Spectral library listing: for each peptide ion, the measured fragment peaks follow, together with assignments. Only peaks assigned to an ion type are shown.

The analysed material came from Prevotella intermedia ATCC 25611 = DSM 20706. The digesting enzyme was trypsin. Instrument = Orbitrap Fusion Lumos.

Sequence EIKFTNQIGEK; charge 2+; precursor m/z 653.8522
129.102	100	y1-H2O
130.086	6	y1-NH3
147.113	16	y1
215.139	34	a2
243.135	4	b2
258.145	5	y2-H2O
276.155	4	y2
333.177	30	y3
353.219	4	b3-H2O
371.230	4	b3
446.261	13	y4
500.287	18	b4-H2O
518.297	6	b4
523.786	7	y9-H2O^2+
524.280	6	y9-NH3^2+
532.791	53	y9^2+
589.332	5	y10^2+
644.848	55	parent-H2O^2+
688.362	15	y6
715.378	4	b6-H2O
789.410	54	y7
918.468	10	y8-H2O
919.457	6	y8-NH3
936.478	88	y8
1047.555	5	y9-NH3
1064.573	28	y9
Match confidence: 0.99

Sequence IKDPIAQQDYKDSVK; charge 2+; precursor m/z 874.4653
129.102	100	y1-H2O
130.086	8	y1-NH3
147.112	17	y1
183.149	32	internal PI-CO
185.091	9	internal DP-CO
211.143	14	internal PI
213.086	13	internal DP
242.186	30	b2
244.129	18	internal KD
282.181	12	internal PIA
326.171	18	internal DPI
333.213	23	y3
339.202	8	b3-H2O
357.213	62	b3
397.208	14	internal DPIA
410.239	8	internal PIAQ
448.240	20	y4
454.266	9	b4
576.335	15	y5
591.294	10	y10^2+
653.324	13	internal PIAQQD
696.362	47	y12^2+
739.398	33	y6
753.875	21	y13^2+
817.923	11	y14^2+
854.425	20	y7
965.455	10	y8-NH3
982.483	19	y8
1093.517	19	y9-NH3
1110.541	23	y9
1181.579	71	y10
1294.662	13	y11
1391.714	60	y12
1506.742	26	y13
Match confidence: 0.99